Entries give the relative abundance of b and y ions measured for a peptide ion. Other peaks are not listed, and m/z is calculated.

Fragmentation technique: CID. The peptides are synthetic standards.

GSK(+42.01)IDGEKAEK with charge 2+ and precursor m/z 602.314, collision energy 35
347.193 → 160 <y3>
365.174 → 10 <b7 2+>
428.250 → 100 <b4>
475.287 → 200 <y4>
529.262 → 10 <b10 2+>
530.288 → 580 <y9 2+>
543.277 → 130 <b5>
573.804 → 60 <y10 2+>
604.330 → 20 <y5>
661.352 → 650 <y6>
729.341 → 80 <b7>
776.378 → 1000 <y7>
857.436 → 20 <b8>
889.463 → 710 <y8>
928.473 → 100 <b9>
1057.516 → 280 <b10>
1059.568 → 40 <y9>

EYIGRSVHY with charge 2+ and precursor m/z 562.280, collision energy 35
182.081 → 10 <y1>
253.124 → 20 <y4 2+>
293.113 → 90 <b2>
319.140 → 210 <y2>
359.685 → 20 <y6 2+>
416.227 → 120 <y7 2+>
418.208 → 20 <y3>
463.219 → 450 <b4>
471.743 → 1000 <b8 2+>
497.759 → 200 <y8 2+>
505.241 → 80 <y4>
619.320 → 70 <b5>
661.342 → 10 <y5>
706.352 → 30 <b6>
718.363 → 230 <y6>
805.420 → 370 <b7>
831.447 → 180 <y7>
942.479 → 50 <b8>

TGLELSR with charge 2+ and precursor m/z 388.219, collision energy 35
159.076 → 200 <b2>
175.119 → 40 <y1>
262.151 → 210 <y2>
272.160 → 260 <b3>
309.184 → 270 <y5 2+>
337.695 → 50 <y6 2+>
375.235 → 540 <y3>
401.203 → 160 <b4>
504.278 → 1000 <y4>
514.287 → 80 <b5>
601.319 → 20 <b6>
617.362 → 440 <y5>
674.383 → 130 <y6>

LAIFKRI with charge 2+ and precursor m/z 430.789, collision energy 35
132.102 → 30 <y1>
185.128 → 140 <b2>
282.187 → 60 <y4 2+>
288.203 → 50 <y2>
298.213 → 60 <b3>
338.729 → 790 <y5 2+>
365.242 → 180 <b6 2+>
374.247 → 1000 <y6 2+>
416.298 → 170 <y3>
563.366 → 490 <y4>
676.450 → 290 <y5>
729.477 → 170 <b6>
747.488 → 60 <y6>